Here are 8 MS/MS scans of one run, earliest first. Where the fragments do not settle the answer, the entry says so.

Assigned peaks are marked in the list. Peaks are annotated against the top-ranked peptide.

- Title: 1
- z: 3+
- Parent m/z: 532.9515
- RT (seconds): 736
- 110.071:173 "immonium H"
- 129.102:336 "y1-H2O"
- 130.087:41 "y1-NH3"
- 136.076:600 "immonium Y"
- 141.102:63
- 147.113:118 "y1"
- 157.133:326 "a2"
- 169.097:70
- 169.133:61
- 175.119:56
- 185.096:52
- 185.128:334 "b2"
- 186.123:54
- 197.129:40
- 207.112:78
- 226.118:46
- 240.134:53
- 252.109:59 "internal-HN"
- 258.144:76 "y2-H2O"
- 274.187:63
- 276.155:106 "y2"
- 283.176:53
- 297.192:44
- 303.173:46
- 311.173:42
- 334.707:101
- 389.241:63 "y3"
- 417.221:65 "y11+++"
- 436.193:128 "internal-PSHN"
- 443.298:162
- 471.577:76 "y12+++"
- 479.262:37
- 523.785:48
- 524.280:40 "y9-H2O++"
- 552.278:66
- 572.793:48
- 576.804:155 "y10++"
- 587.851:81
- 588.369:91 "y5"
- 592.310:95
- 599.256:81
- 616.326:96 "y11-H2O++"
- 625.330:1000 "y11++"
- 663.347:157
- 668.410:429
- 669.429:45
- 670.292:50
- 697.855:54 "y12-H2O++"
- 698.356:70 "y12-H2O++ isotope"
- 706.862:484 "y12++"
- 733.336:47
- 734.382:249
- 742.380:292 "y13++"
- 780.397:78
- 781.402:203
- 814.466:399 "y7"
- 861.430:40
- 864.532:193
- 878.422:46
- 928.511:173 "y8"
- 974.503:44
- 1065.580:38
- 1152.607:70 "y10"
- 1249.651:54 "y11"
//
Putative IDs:
- IAYPSHNPEAKIEK [secure]

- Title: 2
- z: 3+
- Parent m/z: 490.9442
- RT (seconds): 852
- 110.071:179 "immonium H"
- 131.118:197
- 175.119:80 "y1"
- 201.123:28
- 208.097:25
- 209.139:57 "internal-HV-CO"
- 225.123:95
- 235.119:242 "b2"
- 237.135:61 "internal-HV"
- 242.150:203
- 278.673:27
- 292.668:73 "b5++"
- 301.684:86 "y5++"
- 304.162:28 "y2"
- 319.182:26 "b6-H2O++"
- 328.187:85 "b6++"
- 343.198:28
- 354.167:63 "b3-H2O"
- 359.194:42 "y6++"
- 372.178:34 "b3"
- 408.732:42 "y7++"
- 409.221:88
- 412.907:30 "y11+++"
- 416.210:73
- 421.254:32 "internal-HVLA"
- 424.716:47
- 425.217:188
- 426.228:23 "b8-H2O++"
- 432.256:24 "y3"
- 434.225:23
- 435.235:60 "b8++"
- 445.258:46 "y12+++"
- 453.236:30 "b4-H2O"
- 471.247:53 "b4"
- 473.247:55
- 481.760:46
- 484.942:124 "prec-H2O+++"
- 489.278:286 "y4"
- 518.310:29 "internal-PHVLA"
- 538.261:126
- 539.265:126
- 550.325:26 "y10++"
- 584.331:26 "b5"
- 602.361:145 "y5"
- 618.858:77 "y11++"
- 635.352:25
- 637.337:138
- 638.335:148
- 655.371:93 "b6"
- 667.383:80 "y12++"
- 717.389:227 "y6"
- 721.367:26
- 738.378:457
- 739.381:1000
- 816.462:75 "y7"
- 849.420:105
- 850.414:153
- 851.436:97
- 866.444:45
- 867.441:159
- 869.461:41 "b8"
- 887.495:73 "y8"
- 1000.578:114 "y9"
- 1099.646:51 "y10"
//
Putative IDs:
- HPHVLAVDLGKER [secure]
Another precursor seems to contribute: IQTVEYAR (2+, m/z 490.26): b2 242.150, b3 343.198, y3 409.221, y4 538.261, y6 738.378

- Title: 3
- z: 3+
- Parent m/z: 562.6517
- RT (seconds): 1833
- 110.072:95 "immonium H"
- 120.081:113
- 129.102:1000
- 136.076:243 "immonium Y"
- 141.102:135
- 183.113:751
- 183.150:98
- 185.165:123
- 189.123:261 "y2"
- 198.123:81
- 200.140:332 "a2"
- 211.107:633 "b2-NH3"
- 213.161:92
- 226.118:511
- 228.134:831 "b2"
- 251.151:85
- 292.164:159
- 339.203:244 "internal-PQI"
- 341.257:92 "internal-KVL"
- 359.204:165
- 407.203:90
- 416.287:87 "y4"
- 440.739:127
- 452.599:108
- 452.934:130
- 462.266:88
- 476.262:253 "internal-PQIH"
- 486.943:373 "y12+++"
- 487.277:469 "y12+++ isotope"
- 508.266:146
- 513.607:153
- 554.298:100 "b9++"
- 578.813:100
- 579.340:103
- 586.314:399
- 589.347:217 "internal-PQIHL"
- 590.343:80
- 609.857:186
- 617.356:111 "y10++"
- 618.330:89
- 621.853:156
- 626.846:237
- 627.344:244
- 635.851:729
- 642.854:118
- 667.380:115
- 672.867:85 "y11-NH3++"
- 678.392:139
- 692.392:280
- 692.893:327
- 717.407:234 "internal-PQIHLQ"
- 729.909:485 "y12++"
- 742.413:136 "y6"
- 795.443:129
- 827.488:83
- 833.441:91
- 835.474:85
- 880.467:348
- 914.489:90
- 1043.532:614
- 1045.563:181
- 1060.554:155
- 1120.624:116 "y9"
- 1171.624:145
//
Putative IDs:
- LNPQIHLQYYKVLG [secure]

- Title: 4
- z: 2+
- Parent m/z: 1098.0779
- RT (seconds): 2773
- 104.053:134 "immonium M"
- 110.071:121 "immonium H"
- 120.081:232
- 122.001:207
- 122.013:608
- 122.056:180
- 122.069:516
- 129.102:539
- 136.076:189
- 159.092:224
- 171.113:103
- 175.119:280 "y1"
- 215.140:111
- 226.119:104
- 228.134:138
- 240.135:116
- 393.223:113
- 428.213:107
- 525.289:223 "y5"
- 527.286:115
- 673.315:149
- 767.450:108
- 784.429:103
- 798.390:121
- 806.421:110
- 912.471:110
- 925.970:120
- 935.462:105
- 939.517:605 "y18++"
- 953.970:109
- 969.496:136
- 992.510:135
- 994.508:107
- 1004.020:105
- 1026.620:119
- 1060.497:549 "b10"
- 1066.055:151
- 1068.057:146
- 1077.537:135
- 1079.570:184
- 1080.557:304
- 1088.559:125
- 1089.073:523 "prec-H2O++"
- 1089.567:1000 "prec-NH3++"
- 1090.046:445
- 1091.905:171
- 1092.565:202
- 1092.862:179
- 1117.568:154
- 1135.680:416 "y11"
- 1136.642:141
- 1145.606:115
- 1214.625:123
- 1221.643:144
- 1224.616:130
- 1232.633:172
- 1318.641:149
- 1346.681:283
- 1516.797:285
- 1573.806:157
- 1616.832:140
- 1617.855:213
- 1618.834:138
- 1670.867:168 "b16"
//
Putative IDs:
- MADRILGMGDIVGLVEHAAAR [uncertain]

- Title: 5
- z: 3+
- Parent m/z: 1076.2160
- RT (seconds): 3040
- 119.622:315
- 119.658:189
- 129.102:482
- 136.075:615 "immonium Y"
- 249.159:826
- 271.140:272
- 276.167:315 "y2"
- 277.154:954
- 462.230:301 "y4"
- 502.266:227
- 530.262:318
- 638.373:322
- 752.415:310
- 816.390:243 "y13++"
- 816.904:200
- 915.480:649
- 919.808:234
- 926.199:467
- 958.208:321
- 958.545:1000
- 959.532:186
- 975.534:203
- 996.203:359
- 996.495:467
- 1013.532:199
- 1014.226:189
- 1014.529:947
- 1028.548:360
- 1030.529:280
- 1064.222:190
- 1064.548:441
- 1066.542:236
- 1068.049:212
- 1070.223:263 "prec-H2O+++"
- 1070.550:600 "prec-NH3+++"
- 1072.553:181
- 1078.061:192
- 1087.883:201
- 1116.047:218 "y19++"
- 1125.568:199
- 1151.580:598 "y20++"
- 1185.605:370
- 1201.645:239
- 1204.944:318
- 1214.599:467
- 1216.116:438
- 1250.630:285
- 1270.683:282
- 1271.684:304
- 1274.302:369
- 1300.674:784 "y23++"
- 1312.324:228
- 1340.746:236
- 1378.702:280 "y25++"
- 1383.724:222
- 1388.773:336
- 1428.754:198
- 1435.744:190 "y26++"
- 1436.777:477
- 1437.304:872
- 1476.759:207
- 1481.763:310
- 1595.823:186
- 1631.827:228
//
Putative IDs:
- SVGLNGVGIKAVNALSDFFEIQAYRDGETR [probable]

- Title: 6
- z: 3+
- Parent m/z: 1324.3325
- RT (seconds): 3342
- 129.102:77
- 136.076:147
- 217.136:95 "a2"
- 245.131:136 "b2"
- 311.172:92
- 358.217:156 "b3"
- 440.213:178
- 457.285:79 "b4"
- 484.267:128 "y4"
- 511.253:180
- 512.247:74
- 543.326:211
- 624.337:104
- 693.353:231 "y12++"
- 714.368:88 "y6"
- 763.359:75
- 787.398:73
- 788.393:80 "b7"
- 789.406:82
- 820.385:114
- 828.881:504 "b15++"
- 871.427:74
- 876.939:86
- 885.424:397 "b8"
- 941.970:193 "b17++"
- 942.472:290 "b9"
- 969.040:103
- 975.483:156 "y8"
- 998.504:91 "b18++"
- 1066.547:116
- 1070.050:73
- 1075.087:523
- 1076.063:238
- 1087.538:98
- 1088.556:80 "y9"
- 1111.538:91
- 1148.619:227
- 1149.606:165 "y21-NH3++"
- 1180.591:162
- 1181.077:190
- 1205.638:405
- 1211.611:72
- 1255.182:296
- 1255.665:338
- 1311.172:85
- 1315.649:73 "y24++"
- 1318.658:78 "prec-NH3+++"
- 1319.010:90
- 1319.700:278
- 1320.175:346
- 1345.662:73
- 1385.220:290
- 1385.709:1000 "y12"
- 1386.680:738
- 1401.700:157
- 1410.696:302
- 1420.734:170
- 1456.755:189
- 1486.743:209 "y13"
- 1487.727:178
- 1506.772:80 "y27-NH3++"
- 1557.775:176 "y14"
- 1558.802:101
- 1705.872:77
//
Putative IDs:
- MIIVTDDPGRENEADLIIAAEFATPEAINFMVTHAR [probable]

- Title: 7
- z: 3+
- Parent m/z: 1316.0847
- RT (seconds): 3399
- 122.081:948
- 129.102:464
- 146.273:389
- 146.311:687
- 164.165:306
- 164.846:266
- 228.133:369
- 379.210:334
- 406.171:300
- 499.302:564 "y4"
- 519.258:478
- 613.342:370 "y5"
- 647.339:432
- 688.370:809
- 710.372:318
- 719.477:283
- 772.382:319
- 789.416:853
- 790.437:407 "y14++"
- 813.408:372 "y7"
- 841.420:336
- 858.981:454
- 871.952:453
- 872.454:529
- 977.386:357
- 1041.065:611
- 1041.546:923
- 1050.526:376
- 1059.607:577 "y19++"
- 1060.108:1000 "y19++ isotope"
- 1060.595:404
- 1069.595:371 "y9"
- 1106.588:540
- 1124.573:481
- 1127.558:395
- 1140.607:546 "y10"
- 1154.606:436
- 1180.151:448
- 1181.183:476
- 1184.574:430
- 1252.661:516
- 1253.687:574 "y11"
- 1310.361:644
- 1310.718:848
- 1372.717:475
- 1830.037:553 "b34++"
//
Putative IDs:
- ALMIFTRQLATLIDAGLPLLQSLNVLAKQEANPNLR [probable]

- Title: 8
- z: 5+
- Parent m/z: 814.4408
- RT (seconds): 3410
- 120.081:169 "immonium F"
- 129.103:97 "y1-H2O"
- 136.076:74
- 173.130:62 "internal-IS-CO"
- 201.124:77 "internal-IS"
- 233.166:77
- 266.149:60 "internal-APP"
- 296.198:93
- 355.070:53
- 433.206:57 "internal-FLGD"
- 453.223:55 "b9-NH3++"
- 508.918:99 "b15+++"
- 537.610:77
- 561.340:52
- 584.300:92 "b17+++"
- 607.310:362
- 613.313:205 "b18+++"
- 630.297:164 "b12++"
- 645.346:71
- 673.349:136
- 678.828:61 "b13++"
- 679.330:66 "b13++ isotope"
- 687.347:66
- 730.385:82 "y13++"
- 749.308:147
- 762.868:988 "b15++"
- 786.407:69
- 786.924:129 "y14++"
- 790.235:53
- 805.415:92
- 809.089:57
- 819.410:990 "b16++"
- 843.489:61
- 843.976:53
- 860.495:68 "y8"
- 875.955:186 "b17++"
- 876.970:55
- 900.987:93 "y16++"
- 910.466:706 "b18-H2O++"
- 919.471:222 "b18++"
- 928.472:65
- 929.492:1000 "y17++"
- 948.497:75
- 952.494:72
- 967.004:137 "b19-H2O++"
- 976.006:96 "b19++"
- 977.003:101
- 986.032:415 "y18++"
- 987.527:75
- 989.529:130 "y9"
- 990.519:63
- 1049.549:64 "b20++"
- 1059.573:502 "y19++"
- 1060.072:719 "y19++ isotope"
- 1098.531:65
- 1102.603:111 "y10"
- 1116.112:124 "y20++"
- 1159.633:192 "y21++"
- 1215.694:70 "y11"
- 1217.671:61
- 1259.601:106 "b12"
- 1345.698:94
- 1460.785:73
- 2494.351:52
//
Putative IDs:
- SGNEHRLGAHEAPPAIISIFLGDLLDEIIEQIEKGGTK [probable]

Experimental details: This one is from Akkermansia muciniphila ATCC BAA-835. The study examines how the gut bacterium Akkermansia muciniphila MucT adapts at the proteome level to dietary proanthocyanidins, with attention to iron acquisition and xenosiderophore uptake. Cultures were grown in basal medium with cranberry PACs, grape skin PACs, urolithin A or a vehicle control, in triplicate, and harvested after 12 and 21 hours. Sample details: strain: MucT (ATCC BAA-835); material: cells; medium: basal medium; treatment: vehicle control; time: 12 h. The digesting enzyme was trypsin. Acquisition: HCD on Orbitrap Exploris 480.